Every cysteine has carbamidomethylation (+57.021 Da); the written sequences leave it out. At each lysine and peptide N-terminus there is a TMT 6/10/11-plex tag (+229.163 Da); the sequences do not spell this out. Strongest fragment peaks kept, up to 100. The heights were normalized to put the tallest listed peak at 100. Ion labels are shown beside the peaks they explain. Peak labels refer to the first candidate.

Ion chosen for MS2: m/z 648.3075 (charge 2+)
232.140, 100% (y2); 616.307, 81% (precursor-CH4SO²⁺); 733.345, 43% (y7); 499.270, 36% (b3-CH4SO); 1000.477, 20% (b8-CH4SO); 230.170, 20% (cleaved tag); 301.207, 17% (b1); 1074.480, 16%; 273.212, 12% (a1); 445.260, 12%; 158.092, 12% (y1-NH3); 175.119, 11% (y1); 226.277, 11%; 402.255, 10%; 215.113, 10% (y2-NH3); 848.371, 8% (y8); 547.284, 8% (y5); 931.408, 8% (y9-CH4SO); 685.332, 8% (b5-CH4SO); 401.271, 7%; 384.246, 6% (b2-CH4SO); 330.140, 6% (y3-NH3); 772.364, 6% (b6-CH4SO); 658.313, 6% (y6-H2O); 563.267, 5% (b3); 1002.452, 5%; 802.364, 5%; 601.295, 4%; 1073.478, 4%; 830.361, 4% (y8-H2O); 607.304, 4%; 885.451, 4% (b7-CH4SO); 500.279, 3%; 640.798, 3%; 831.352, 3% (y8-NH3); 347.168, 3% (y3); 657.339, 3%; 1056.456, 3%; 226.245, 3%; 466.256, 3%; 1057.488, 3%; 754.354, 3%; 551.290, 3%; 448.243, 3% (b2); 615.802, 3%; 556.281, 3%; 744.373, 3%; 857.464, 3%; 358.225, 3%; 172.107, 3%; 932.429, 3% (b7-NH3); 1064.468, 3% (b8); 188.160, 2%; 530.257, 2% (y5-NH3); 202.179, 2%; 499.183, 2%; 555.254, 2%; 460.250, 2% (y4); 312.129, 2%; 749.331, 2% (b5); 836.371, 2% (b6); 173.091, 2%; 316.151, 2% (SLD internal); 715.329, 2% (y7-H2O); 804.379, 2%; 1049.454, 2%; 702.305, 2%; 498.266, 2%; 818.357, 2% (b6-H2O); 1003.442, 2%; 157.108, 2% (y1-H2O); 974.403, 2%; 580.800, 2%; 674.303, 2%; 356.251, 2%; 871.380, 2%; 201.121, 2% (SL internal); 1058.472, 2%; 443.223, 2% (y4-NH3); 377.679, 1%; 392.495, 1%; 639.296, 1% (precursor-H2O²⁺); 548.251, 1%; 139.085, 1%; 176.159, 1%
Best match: AM(+15.99)N(+0.98)GESLDGR
P(correct): 99%
Molecular formula: C48[13C]4H87N14[15N]O21S
Calculated mass: 1294.6026 Da
Intensity explained: 74%
Cleavages seen: 8 of 9
Stretches of unproven order: G4-E5

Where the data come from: Sampled organism(s): Homo sapiens. Proteins were subjected to digestion with trypsin. The fragmentation method was HCD, and the measurements were made on Orbitrap Fusion.